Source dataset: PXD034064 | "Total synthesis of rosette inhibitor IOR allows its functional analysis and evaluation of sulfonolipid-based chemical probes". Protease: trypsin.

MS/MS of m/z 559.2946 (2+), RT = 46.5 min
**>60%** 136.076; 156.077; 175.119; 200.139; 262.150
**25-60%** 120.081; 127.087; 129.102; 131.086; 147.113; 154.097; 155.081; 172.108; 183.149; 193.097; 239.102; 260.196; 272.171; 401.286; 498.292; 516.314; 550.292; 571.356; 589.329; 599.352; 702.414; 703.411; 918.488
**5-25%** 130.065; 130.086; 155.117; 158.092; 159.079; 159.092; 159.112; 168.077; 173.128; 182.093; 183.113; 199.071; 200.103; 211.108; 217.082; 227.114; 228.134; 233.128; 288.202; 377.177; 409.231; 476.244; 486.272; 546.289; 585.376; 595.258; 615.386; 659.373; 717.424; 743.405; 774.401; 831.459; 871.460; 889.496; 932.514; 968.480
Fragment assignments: {"175.119": "y1", "288.202": "y2", "401.286": "y3", "516.314": "y4", "615.386": "y5", "702.414": "y6", "831.459": "y7", "918.488": "y8", "200.103": "b2", "158.092": "y1-NH3", "182.093": "b2-H2O", "172.108": "a2", "550.292": "parent-H2O^2"}
Proposed sequence: QASESVDILR [0.99]
Chemical formula: C46H80N14O18 | Explained intensity: 21% | Backbone bonds with an ion: 8 of 9 | Species: Salpingoeca rosetta | Observed mass: 1116.575 Da